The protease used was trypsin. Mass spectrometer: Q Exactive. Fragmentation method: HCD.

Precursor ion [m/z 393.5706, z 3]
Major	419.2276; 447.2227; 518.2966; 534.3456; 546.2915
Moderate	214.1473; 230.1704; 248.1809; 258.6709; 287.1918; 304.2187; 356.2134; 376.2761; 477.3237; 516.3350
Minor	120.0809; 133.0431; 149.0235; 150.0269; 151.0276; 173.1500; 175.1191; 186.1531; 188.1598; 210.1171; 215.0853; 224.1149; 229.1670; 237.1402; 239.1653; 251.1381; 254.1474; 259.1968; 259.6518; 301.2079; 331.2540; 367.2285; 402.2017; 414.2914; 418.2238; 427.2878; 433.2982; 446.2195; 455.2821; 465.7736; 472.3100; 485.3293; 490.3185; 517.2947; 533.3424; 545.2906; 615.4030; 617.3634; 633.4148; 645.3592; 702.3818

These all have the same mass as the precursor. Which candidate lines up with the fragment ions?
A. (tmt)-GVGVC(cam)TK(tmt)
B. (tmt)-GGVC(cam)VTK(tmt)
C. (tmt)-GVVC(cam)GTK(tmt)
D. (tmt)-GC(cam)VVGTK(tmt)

Best fit: D

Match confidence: 99%
Assignments:
447.22 b2
534.35 y3
518.30 a3
546.29 b3
419.23 a2
376.28 y1
230.17 whole tag
516.34 y3-H2O
287.19 b1
258.67 y3-H2O++
477.32 y2
615.40 y4-H2O
633.41 y4
645.36 b4
259.20 a1
617.36 a4
133.04 C(cam) immonium
239.17 y2++
702.38 b5